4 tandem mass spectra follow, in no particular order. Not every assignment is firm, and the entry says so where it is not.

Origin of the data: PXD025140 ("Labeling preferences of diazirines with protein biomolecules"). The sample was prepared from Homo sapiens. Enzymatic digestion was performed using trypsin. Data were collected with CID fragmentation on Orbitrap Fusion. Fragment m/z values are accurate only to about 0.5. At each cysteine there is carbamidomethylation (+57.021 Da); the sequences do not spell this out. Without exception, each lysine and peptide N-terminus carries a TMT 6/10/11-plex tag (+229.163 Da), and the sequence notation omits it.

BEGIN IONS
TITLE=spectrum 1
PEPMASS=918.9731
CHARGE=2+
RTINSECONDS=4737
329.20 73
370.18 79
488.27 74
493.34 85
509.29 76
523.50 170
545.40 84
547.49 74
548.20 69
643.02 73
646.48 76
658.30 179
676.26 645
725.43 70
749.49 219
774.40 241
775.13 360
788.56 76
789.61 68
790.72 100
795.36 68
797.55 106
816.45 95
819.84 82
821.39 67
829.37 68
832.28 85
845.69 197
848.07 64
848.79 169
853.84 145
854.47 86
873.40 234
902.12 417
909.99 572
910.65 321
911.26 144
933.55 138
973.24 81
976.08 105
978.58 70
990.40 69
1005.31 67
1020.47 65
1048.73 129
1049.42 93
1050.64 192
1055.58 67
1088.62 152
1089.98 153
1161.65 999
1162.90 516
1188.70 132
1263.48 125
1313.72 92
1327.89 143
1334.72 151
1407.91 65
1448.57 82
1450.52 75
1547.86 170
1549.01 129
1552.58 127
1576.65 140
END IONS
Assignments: y7 676.26; y11 1088.62; y13 +FV 1334.72; b5 749.49; b8 +VEA 1048.73; b9 +I 1161.65; b13 1547.86; y7-H2O 658.30; b2-H2O 370.18; precursor-H2O 2+ 909.99; b13 M+1 1549.01
Top candidate: SADFVVEAIGDDVGTL
Probability: 0.80

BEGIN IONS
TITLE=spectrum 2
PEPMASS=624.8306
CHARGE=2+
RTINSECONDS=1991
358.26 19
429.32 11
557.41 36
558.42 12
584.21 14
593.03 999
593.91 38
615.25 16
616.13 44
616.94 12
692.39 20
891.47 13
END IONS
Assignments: y6 692.39; b1 +Q 358.26; b2 +A 429.32; b3 +Q 557.41; precursor-H2O 2+ 616.13; b3 M+1 558.42
Top candidate: QAQPTTM[Oxidation]AR
Probability: 0.80

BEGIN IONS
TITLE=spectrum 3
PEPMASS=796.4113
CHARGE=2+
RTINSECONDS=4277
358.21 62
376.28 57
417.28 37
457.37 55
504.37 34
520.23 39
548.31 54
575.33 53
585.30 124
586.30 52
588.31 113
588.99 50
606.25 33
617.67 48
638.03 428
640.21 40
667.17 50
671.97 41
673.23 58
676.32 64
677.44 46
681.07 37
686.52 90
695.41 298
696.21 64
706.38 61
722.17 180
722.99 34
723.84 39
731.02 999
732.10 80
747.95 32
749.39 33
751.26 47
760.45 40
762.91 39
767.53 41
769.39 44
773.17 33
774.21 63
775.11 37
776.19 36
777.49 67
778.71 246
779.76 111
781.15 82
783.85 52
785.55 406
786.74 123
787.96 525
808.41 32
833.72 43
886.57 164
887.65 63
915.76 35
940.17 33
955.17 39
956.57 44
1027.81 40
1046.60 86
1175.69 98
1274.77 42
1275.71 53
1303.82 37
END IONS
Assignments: y4 417.28; y6 +CE 706.38; b1 +Q 358.21; b2 +V 457.37; b3 +Q 585.30; b5 +SL 785.55; b6 +T 886.57; b7 +C 1046.60; b8 +E 1175.69; b9 +V 1274.77; b5-H2O 767.53; b3 M+1 586.30; b5 M+1 786.74; b6 M+1 887.65
Top candidate: QVQSLTCEVDAL
Probability: 0.99
Calculated mass: 1590.8126 Da

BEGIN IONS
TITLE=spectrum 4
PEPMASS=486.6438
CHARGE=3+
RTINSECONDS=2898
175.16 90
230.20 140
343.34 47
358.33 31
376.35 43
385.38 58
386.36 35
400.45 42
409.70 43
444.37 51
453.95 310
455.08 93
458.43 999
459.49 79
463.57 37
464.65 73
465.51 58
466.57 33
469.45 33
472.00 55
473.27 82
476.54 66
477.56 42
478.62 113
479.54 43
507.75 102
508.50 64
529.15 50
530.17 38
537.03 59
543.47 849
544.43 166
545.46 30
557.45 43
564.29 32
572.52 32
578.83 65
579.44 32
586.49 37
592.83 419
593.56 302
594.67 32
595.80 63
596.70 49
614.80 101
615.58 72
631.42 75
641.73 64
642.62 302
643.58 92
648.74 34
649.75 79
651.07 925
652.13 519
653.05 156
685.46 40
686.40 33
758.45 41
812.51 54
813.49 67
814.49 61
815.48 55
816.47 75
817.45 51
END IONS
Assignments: y1 +R 175.16; y4 +AVV 444.37; y9 2+ 586.49; b5 2+ 458.43; b6 2+ +V 507.75; b8 2+ +AV 592.83; b9 2+ +V 642.62; b7 2+ or y5 543.47
Top candidate: GVKGDVAVVR
Probability: 0.99
Calculated mass: 1456.9131 Da